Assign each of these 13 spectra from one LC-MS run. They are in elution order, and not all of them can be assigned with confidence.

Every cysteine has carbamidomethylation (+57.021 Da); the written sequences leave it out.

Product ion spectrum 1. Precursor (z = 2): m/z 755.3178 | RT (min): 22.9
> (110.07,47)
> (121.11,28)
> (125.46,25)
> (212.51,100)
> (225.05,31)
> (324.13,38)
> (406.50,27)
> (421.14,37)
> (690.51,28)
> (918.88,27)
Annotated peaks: 110.07 -> immonium H; 324.13 -> b3
Best match: HEGTTSFQDCEAK
Certainty: low
Other candidates: n/a

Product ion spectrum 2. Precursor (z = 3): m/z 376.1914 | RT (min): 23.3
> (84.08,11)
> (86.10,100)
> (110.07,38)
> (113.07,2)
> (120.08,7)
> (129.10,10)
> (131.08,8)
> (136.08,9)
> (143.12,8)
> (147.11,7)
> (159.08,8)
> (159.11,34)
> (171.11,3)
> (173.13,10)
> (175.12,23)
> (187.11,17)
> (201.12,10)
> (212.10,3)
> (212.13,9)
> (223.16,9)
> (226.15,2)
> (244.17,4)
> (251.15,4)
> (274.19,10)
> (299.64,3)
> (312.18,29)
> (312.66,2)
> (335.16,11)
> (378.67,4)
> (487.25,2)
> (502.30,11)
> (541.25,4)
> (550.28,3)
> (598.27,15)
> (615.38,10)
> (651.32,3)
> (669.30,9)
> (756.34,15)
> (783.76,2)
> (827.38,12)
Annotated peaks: 86.10 -> immonium L/I; 110.07 -> immonium H; 159.11 -> int. SV-CO; 312.18 -> y2; 175.12 -> y1; 187.11 -> int. SV; 598.27 -> y5; 756.34 -> y7; 827.38 -> y8; 335.16 -> y6++; 173.13 -> a2; 201.12 -> b2; 669.30 -> y6; 159.08 -> int. AS; 143.12 -> int. VA-CO; 131.08 -> int. AS-CO; 541.25 -> y4; 378.67 -> y7++; 299.64 -> y5++; 171.11 -> int. VA
Best match: ISVASAGNDHR
Certainty: high
Other candidates: n/a

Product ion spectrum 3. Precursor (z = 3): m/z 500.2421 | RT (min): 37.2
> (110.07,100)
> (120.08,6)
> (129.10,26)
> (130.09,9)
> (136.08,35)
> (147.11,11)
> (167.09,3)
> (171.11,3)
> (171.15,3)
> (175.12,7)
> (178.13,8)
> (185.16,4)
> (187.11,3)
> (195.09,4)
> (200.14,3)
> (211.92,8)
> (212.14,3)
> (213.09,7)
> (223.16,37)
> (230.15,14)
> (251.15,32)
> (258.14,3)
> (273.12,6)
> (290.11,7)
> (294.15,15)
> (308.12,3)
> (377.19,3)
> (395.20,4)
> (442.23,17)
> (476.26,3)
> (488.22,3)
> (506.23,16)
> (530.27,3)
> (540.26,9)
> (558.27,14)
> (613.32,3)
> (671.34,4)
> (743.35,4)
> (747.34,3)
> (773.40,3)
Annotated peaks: 110.07 -> immonium H; 223.16 -> a2; 136.08 -> immonium Y; 251.15 -> b2; 129.10 -> y1-H2O; 442.23 -> y4-CH4SO; 506.23 -> y4; 294.15 -> y2; 558.27 -> b5; 230.15 -> y2-CH4SO; 147.11 -> y1; 540.26 -> b5-H2O; 130.09 -> y1-NH3; 213.09 -> int. PD; 290.11 -> int. GSY-H2O; 671.34 -> b6; 395.20 -> b4; 195.09 -> int. GH; 377.19 -> b4-H2O; 167.09 -> int. GH-CO; 530.27 -> a5; 171.11 -> int. LG; 488.22 -> y4-H2O; 308.12 -> int. GSY; 258.14 -> int. LGS
Best match: HLGSYLQGHPDM(ox)K
Certainty: high
Other candidates: n/a

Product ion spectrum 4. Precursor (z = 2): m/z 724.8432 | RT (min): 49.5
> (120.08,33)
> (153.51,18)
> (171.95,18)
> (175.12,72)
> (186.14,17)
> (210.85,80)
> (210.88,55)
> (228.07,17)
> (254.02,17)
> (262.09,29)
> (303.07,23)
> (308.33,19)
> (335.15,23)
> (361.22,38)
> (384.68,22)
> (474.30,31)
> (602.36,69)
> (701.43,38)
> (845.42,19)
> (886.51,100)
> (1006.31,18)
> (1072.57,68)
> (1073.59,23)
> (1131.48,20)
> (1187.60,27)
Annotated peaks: 886.51 -> y8; 175.12 -> y1; 602.36 -> y5; 1072.57 -> y10; 701.43 -> y6; 361.22 -> y3; 474.30 -> y4; 262.09 -> b2; 1187.60 -> y11
Best match: M(ox)NDGEGQVQLSVR
Certainty: high
Other candidates: n/a

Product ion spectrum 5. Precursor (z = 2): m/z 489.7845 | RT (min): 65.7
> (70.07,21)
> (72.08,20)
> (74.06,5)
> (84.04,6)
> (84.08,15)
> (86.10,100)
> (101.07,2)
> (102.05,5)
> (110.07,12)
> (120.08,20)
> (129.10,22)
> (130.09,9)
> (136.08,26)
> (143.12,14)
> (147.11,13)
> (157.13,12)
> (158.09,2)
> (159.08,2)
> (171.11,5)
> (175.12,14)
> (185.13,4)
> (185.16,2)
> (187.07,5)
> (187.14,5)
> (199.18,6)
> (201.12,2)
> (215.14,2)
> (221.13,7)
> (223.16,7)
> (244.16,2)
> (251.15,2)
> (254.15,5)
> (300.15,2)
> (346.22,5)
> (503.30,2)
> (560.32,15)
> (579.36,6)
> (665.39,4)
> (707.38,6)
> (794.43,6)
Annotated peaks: 86.10 -> immonium L/I; 136.08 -> immonium Y; 175.12 -> y1; 157.13 -> a2; 794.43 -> y6; 84.04 -> immonium E-H2O; 74.06 -> immonium T; 102.05 -> immonium E; 185.13 -> b2; 665.39 -> y5; 158.09 -> y1-NH3
Best match: LAETYLLR
Certainty: low
Other candidates: n/a

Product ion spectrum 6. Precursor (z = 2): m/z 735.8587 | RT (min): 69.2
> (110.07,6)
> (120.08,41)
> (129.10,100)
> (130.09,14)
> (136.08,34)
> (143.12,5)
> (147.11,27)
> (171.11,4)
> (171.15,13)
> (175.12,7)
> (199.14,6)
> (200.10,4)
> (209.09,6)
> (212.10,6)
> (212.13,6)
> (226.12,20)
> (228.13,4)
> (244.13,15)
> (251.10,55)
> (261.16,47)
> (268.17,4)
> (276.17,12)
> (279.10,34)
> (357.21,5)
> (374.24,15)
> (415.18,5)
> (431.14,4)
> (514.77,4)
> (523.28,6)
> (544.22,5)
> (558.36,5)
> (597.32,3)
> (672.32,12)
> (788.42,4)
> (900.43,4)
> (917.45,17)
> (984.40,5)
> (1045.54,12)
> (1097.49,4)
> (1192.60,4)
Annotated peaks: 129.10 -> y1-H2O; 251.10 -> a2; 261.16 -> y2; 120.08 -> immonium F; 279.10 -> b2; 136.08 -> immonium Y; 147.11 -> y1; 917.45 -> y8; 374.24 -> y3; 244.13 -> y2-NH3; 130.09 -> y1-NH3; 1045.54 -> y9; 276.17 -> int. FK; 523.28 -> y9++; 558.36 -> y5; 984.40 -> b8; 357.21 -> y3-NH3; 228.13 -> int. LN; 431.14 -> int. EDDA; 514.77 -> y9-NH3++; 900.43 -> y8-NH3; 788.42 -> y7; 1097.49 -> b9
Best match: DYFKEDDALLNK
Certainty: high
Other candidates: n/a

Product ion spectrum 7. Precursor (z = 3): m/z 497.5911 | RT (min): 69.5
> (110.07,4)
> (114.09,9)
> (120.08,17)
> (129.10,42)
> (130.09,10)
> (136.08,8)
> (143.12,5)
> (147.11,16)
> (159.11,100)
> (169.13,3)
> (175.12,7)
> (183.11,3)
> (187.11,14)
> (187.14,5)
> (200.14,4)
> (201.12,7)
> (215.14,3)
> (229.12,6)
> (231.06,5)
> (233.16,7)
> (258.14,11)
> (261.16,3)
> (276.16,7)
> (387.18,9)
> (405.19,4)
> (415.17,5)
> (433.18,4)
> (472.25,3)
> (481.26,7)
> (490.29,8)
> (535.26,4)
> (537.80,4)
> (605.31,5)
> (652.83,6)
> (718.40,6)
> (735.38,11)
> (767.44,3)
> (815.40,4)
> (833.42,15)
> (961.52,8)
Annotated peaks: 159.11 -> a2; 129.10 -> y1-H2O; 147.11 -> y1; 833.42 -> y7; 187.11 -> b2; 258.14 -> y2-H2O; 130.09 -> y1-NH3; 961.52 -> y8; 490.29 -> y4; 201.12 -> int. DI-CO; 276.16 -> y2; 481.26 -> y8++; 229.12 -> int. DI; 652.83 -> y11++; 718.40 -> y6; 231.06 -> int. DD; 605.31 -> y5; 187.14 -> int. TL-CO; 537.80 -> y9++; 215.14 -> int. TL
Best match: SVDDIKDLDTLEK
Certainty: high
Other candidates: n/a

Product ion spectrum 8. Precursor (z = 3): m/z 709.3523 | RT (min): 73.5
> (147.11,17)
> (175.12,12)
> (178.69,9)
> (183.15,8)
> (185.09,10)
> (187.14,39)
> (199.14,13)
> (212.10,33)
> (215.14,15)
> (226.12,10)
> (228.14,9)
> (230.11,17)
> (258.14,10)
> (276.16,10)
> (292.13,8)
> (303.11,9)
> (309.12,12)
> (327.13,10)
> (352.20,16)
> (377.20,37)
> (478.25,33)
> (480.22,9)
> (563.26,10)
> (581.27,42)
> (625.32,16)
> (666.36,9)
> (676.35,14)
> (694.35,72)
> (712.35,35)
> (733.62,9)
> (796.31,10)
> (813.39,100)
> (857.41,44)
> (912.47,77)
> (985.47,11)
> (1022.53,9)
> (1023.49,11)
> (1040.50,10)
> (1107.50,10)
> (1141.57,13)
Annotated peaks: 813.39 -> y7; 912.47 -> y8; 694.35 -> b6; 857.41 -> b7; 581.27 -> b5; 187.14 -> a2; 377.20 -> y3; 712.35 -> y6; 212.10 -> int. QT-H2O; 478.25 -> y4; 230.11 -> int. QT; 147.11 -> y1; 352.20 -> b3; 625.32 -> y5; 215.14 -> b2; 676.35 -> b6-H2O; 1141.57 -> y10; 1023.49 -> y9-NH3; 985.47 -> b8; 258.14 -> y2-H2O; 563.26 -> b5-H2O; 276.16 -> y2; 480.22 -> int. LHND; 228.14 -> int. QV; 1022.53 -> y9-H2O; 292.13 -> int. YQ
Best match: TLHNDLYQTQVTSFTTEK
Certainty: high
Other candidates: n/a

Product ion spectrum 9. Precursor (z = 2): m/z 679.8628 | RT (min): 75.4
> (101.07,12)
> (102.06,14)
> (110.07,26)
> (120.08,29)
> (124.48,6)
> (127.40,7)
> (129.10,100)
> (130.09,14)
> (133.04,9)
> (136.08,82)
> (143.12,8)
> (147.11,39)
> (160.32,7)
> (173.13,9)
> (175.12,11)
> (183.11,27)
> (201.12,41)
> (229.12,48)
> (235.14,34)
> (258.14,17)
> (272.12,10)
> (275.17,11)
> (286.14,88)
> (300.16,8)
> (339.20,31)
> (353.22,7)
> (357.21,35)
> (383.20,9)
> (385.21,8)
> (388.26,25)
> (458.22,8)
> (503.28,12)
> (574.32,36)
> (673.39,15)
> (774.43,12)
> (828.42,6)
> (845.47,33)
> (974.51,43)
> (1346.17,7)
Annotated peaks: 129.10 -> y1-H2O; 286.14 -> b3; 229.12 -> b2; 974.51 -> y9; 201.12 -> a2; 147.11 -> y1; 574.32 -> y5; 357.21 -> a4; 845.47 -> y8; 388.26 -> y3; 258.14 -> a3; 673.39 -> y6; 130.09 -> y1-NH3; 102.06 -> immonium E; 101.07 -> immonium Q; 503.28 -> y4; 774.43 -> y7; 275.17 -> y2; 272.12 -> int. DGV; 385.21 -> b4
Best match: LDGVEATVADLQK
Certainty: high
Other candidates: n/a

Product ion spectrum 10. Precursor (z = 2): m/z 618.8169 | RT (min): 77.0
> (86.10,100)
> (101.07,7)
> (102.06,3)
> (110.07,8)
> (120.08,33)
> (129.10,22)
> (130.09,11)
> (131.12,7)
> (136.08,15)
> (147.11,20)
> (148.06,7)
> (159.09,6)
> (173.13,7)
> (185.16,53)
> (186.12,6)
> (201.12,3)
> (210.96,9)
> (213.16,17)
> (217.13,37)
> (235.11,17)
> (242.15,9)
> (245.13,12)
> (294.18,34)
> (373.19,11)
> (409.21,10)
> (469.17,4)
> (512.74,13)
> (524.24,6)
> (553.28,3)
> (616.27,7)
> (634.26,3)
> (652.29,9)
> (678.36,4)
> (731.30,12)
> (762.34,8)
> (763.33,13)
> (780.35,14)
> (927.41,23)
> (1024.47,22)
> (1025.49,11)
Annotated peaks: 86.10 -> immonium L/I; 185.16 -> a2; 217.13 -> int. PF-CO; 294.18 -> y2; 120.08 -> immonium F; 927.41 -> y7; 129.10 -> y1-H2O; 1024.47 -> y8; 147.11 -> y1; 213.16 -> b2; 780.35 -> y6; 512.74 -> y8++; 763.33 -> y6-NH3; 245.13 -> int. PF; 731.30 -> int. PFQQDD; 373.19 -> int. PFQ; 130.09 -> y1-NH3; 409.21 -> y3; 652.29 -> y5; 762.34 -> y6-H2O; 101.07 -> immonium Q; 616.27 -> int. PFQQD; 524.24 -> y4
Best match: VLPFQQDDFK
Certainty: high
Other candidates: n/a

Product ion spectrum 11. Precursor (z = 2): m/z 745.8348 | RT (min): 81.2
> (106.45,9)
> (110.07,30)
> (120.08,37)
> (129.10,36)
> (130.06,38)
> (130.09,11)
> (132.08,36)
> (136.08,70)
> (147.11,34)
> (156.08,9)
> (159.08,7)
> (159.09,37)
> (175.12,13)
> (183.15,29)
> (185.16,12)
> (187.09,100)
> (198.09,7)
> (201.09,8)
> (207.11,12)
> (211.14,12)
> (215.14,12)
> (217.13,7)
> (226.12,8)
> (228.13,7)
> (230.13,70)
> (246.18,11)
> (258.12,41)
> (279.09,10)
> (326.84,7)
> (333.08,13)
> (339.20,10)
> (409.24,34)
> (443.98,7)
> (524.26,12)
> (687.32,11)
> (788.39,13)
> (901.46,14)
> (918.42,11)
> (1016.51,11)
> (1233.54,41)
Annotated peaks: 230.13 -> a2; 136.08 -> immonium Y; 1233.54 -> y10; 258.12 -> b2; 159.09 -> immonium W; 129.10 -> y1-H2O; 409.24 -> y3; 147.11 -> y1; 901.46 -> y7; 788.39 -> y6; 333.08 -> int. GCD; 524.26 -> y4; 215.14 -> int. LT; 246.18 -> y2; 130.09 -> y1-NH3; 687.32 -> y5; 279.09 -> int. YD
Best match: AWGCDLTYDYVK
Certainty: high
Other candidates: n/a

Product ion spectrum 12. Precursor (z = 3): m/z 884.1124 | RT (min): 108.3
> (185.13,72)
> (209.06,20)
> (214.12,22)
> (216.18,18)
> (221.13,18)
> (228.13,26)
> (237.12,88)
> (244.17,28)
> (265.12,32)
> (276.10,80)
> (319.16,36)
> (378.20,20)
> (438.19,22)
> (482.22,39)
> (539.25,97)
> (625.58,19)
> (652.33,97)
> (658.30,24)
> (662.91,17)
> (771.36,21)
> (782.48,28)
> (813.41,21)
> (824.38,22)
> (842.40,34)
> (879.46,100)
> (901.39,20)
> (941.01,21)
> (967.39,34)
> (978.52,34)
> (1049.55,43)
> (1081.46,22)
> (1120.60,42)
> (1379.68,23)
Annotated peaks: 879.46 -> y8; 539.25 -> y5; 652.33 -> y6; 185.13 -> b2; 1049.55 -> y10; 1120.60 -> y11; 482.22 -> y4; 319.16 -> y3; 978.52 -> y9; 842.40 -> b9-H2O; 228.13 -> int. NI; 658.30 -> b7; 214.12 -> int. VN
Best match: ALADTDATTIIGGGDSAAAVNILGYGDK
Certainty: fairly high
Other candidates: n/a

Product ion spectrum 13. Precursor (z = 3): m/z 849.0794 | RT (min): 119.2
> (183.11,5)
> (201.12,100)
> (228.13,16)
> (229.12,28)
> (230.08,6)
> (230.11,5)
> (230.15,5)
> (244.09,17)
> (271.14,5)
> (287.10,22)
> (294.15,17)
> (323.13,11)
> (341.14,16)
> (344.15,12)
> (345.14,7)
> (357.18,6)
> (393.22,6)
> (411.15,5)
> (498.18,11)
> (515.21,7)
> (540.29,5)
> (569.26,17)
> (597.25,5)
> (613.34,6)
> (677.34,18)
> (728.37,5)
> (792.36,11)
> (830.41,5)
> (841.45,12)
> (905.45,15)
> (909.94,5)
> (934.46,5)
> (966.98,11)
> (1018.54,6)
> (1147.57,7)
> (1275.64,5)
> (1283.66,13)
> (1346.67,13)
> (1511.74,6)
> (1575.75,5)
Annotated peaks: 201.12 -> a2; 229.12 -> b2; 287.10 -> int. DNG; 677.34 -> y5; 294.15 -> y2; 244.09 -> int. NE; 228.13 -> int. IN; 905.45 -> y7; 1346.67 -> y11; 841.45 -> y7-CH4SO; 344.15 -> b3; 498.18 -> b5-NH3; 792.36 -> y6; 1147.57 -> y9; 515.21 -> b5; 345.14 -> int. NET; 357.18 -> int. INE; 393.22 -> y3; 613.34 -> y5-CH4SO; 1018.54 -> y8; 230.08 -> int. DN; 230.11 -> int. TQ; 271.14 -> int. NGV; 728.37 -> y6-CH4SO; 909.94 -> y15++; 540.29 -> y4; 597.25 -> b6-NH3; 1275.64 -> y10; 230.15 -> y2-CH4SO
Best match: DLDNGVINETQAQEIIDHFVM(ox)K
Certainty: high
Other candidates: n/a

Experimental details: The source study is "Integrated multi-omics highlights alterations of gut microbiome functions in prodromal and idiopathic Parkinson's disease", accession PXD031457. Sample conditions: organism: human gut metagenome; material: feces. The proteins were cleaved with trypsin. Note that the instrument was Q Exactive HF.